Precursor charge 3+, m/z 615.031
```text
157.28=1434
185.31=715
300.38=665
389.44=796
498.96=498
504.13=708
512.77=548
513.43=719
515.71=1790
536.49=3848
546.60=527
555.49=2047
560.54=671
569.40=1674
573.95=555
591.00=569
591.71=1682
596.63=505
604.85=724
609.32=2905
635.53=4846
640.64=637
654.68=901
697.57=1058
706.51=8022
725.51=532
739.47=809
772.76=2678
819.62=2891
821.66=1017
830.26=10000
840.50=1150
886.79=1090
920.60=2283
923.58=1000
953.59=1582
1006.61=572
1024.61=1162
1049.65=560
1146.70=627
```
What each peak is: 389.44 y3 +TLR, 536.49 y4 +F, 635.53 y5 +V, 706.51 y6 +A, 819.62 y7 +L, 920.60 y8 +T, 1049.65 y9 +E, 1146.70 y10 +P, 573.95 y10²⁺, 772.76 y13²⁺ +LRK, 515.71 y13³⁺, 830.26 y14²⁺ +D, 886.79 y15²⁺ +L, 591.71 y15³⁺, 185.31 b2 +AL, 300.38 b3 +D, 697.57 b6 +LRK, 923.58 b8 +PE, 1024.61 b9 +T, 512.77 b9²⁺, 604.85 b11²⁺ +LA, 654.68 b12²⁺ +V, 1006.61 b9-H2O, 560.54 b10-H2O²⁺, 157.28 a2 or y1-H2O, 569.40 b5 or b10²⁺, 609.32 precursor-H2O³⁺
Hits:
1. ALDLRKPETLAVFTLR 0.99
Modifications: none
Calculated monoisotopic mass: 1842.0727 Da
Matched intensity: 83%
Bonds covered: 11 of 15
Neutral mass: 1842.071 Da

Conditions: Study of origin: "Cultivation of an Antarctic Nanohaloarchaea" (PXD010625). Experimental condition: run type: fraction series; organism: Candidatus Nanohaloarchaeum antarcticus with Halorubrum lacusprofundi (enrichment co-culture); material: cells (whole cell protein extract); extract: SDS-PAGE gel slice, in-gel trypsin digest; fraction: gel slice 52-95 kDa. The proteins had been digested by trypsin. Run on Orbitrap Fusion Lumos. Low-resolution MS/MS; allow 0.5 m/z on fragment masses.